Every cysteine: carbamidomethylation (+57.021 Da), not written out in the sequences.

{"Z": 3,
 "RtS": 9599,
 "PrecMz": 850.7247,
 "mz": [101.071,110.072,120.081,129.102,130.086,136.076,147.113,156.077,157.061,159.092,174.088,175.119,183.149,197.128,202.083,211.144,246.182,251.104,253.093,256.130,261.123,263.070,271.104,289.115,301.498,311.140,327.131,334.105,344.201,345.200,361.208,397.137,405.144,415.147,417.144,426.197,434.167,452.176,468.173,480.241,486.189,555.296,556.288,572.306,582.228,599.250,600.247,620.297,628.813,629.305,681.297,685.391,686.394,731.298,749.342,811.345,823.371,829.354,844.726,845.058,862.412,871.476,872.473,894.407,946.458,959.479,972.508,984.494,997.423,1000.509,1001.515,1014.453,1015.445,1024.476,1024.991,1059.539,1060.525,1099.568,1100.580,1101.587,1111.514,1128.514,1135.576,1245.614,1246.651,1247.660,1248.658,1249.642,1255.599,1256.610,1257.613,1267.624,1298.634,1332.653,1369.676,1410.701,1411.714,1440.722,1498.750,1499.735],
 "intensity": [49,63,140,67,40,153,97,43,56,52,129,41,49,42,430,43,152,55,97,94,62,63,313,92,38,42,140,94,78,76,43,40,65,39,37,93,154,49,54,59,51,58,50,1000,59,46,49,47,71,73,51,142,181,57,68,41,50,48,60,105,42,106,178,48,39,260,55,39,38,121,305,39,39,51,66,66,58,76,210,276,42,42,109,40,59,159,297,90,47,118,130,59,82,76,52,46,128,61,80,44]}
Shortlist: {"QSDTAFIAAHCEM[Oxidation]IPIEWVCR": "high, 90%"}
Calculated mass: 2549.1501 Da; Bond coverage: 8 of 20; Neutral mass: 2549.152 Da; Residues the ladder does not order: Q1-A5, F6-I7, H10-I14, W18-C20
Annotation: 959.479 (y7) | 120.081 (imm(F)) | 845.058 (precursor-NH3+++) | 749.342 (y5) | 110.072 (imm(H)) | 844.726 (precursor-H2O+++) | 480.241 (y7++) | 731.298 (b13-NH3++) | 159.092 (imm(W)) | 1024.476 (y16++) | 486.189 (b5-NH3) | 823.371 (y12++) | 101.071 (a1) | 894.407 (y14++) | 620.297 (y4) | 862.412 (y6) | 175.119 (y1) | 415.147 (b4-NH3)

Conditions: The sample: organism: Gallus gallus; fraction: high-pH fraction 7. Proteolysis was carried out with trypsin. MS/MS on Q Exactive, fragmentation by HCD.